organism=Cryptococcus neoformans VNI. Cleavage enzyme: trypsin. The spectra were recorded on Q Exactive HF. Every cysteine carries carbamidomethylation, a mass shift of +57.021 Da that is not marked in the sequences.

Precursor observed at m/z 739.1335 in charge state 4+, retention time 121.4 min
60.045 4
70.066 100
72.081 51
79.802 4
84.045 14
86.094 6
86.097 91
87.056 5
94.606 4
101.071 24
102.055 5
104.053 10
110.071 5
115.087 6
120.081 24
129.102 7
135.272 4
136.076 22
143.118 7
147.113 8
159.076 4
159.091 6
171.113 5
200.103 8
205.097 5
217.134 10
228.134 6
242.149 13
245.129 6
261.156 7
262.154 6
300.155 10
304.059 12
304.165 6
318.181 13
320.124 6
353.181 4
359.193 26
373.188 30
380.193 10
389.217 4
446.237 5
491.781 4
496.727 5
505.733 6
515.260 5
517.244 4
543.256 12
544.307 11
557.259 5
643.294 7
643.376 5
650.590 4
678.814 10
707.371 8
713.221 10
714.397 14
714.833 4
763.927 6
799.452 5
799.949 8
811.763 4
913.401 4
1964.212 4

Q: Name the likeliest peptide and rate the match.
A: EIHYPADSPFQAAVGFLQPELVGKPDK
Confidence: 99%

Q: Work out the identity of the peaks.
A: 70.066 immonium P, 86.097 immonium L/I, 72.081 immonium V, 373.188 internal PFQ, 359.193 y3+, 101.071 immonium Q, 120.081 immonium F, 136.076 immonium Y, 714.397 y13++, 84.045 immonium E-H2O, 242.149 internal LQ, 318.181 internal GFL, 543.256 b4+, 544.307 y5+, 380.193 b3+, 217.134 internal PF-CO, 678.814 b12++, 147.113 y1+, 799.949 y15++ M+1, 200.103 internal QA, 143.118 internal AV-CO, 129.102 y1-H2O+, 643.294 b11++, 228.134 internal AVG, 505.733 b9++, 245.129 internal PF, 763.927 y14++, 304.165 internal VGF, 205.097 internal GF, 515.260 a4+, 496.727 b9-H2O++, 102.055 a1+, 110.071 immonium H, 171.113 internal AV, 799.452 y15++, 643.376 y6+, 446.237 internal GFLQ, 491.781 y9++, 60.045 immonium S, 913.401 b8+, 389.217 internal FLQ

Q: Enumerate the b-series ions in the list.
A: b3, b4, b8, b9, b11 and b12.

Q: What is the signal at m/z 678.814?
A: The peak at m/z 678.814 comes from b12++, that is, the first 12 residues (EIHYPADSPFQA), charge 2+.

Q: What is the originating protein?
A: Cupin 2 conserved barrel domain-containing protein (CNAG_03999, J9VLP1), residues 26 to 52.